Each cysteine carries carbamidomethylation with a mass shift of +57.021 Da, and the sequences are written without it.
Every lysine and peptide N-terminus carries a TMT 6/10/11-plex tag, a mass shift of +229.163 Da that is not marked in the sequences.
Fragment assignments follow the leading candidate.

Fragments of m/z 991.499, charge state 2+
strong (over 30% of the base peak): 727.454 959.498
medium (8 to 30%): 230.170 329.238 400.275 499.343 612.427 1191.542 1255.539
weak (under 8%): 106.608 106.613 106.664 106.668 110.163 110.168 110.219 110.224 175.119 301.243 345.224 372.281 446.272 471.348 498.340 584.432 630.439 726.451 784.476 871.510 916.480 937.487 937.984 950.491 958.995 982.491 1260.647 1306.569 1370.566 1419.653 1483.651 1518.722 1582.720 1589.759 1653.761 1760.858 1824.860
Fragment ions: 175.12 = y1, 230.17 = intact tag, 301.24 = a1, 329.24 = b1, 345.22 = y3, 372.28 = a2, 400.28 = b2, 446.27 = y4, 471.35 = a3, 499.34 = b3, 584.43 = a4, 612.43 = b4, 727.45 = b5, 784.48 = b6, 871.51 = b7, 959.50 = parent-CH4SO++, 982.49 = parent-H2O++, 1191.54 = y12-CH4SO, 1255.54 = y12, 1260.65 = b11, 1306.57 = y13-CH4SO, 1370.57 = y13, 1419.65 = y14-CH4SO, 1483.65 = y14, 1518.72 = b13-H2O, 1582.72 = y15, 1589.76 = y16-CH4SO, 1653.76 = y16
Peptide call: VAVIN(+0.98)GSGTCAM(+15.99)ETAVR
Match probability: 99%
Formula: C78[13C]4H141N22[15N]O29S2; Intensity explained: 89%; Cleavages seen: 11 of 16

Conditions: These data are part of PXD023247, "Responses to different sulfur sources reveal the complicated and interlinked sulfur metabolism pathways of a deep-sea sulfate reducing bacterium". The biological material was derived from Oceanidesulfovibrio marinus. Conditions of this sample: run type: fraction series; strain: CS1; material: cells. Digestion: trypsin. The mass spectrometer used was Q Exactive Plus, with HCD as the fragmentation method.